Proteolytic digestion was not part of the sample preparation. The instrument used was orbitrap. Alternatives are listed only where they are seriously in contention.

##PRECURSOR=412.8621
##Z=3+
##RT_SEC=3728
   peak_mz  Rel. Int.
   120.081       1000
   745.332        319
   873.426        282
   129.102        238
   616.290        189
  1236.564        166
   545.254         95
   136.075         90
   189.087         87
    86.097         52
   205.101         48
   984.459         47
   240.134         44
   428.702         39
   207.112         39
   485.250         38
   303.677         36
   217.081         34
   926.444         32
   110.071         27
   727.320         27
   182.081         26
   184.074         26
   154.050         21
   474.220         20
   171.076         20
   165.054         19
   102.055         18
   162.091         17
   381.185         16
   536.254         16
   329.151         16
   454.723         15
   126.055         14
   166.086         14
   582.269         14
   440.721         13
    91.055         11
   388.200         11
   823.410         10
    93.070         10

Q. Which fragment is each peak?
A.
| m/z | ion |
|---|---|
| 182.081 | y1 |
| 329.151 | y2 |
| 485.250 | y3 |
| 616.290 | y4 |
| 745.332 | y5 |
| 873.426 | y6 |
| 545.254 | y8 2+ |
| 727.320 | y5-H2O |
| 428.702 | y6-NH3 2+ |
| 984.459 | y7-H2O |
| 536.254 | y8-H2O 2+ |
| 207.112 | a2 |
| 1236.564 | precursor |
| 189.087 | SE-CO internal |
| 217.081 | SE internal |
| 474.220 | SEKE internal |
| 102.055 | imm E |
| 120.081 | imm F |
| 136.075 | imm Y |

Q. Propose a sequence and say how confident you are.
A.
- FSEKEMRFY (prob. 0.99)

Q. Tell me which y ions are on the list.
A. y1, y2, y3, y4, y5, y6 and y8.